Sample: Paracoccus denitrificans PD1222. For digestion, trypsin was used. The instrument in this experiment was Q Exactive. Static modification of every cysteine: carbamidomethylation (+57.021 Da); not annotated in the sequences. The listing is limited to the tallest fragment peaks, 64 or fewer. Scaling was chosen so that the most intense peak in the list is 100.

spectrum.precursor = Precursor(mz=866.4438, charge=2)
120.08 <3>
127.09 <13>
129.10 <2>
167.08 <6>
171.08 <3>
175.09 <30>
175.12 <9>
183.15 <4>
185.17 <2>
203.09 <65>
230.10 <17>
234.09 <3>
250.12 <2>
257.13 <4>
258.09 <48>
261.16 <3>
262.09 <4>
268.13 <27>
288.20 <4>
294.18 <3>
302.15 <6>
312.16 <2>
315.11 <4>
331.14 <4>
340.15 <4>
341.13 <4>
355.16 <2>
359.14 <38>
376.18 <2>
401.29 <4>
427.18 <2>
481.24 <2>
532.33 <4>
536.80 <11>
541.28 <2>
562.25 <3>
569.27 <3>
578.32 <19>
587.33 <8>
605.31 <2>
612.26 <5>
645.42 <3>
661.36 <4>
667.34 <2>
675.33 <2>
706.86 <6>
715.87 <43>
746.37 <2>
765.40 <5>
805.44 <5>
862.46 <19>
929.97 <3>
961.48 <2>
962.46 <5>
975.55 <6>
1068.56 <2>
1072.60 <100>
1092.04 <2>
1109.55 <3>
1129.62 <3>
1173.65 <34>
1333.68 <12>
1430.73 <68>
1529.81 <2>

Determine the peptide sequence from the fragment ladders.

The precursor at m/z 866.4438, charge 2+, has a neutral mass of 1730.873 Da.

y ions: C-terminus first, starting mass water plus a proton (19.018):
y1 175.12: +156.10 = R
y2 288.20: +113.08 = L/I
y3 401.29: +113.09 = L/I
y4 532.33: +131.04 = M
y5 645.42: +113.09 = L/I
y6 805.44: +160.02 = C(+57.02)
y7 862.46: +57.02 = G
y8 975.55: +113.09 = L/I
y9 1072.60: +97.05 = P
y10 1173.65: +101.05 = T
y11 1333.68: +160.03 = C(+57.02)
y12 1430.73: +97.05 = P
y13 1529.81: +99.08 = V
Subtracting the last y ion from MH+: 202.07 = maybe A + M, or D + S; order not shown

b-ion ladder, read starting at the N-terminus, from a single proton (1.007):
b2 203.09: +202.08 = maybe A + M, or T + T; order not shown
b3 302.15: +99.06 = V

What the steps support is [202.08]VPCTPLGCLMLLR; they leave the rest open. Each L may be isoleucine.

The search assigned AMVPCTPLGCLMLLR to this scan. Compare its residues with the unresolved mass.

AM accounts for the 202.08 gap (calc. 202.078).
The peptide's calculated mass is 1730.870 Da.

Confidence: very strong, 99%
Marked peaks: 1072.60 (y_9), 1430.73 (y_12), 203.09 (b_2), 258.09 (internal-PC), 715.87 (y_12++), 359.14 (internal-PCT), 1173.65 (y_10), 175.09 (a_2), 862.46 (y_7), 578.32 (y_10-H2O++), 230.10 (internal-PC-CO), 1333.68 (y_11), 536.80 (y_9++), 175.12 (y_1), 587.33 (y_10++), 706.86 (y_12-H2O++), 302.15 (b_3), 975.55 (y_8), 805.44 (y_6), 765.40 (y_13++), 401.29 (y_3), 288.20 (y_2), 532.33 (y_4), 341.13 (internal-PCT-H2O), 262.09 (internal-CT), 331.14 (internal-LGC), 645.42 (y_5), 569.27 (internal-PCTPL), 234.09 (internal-CT-CO), 1529.81 (y_13), 667.34 (y_11++), 541.28 (internal-PLGCL)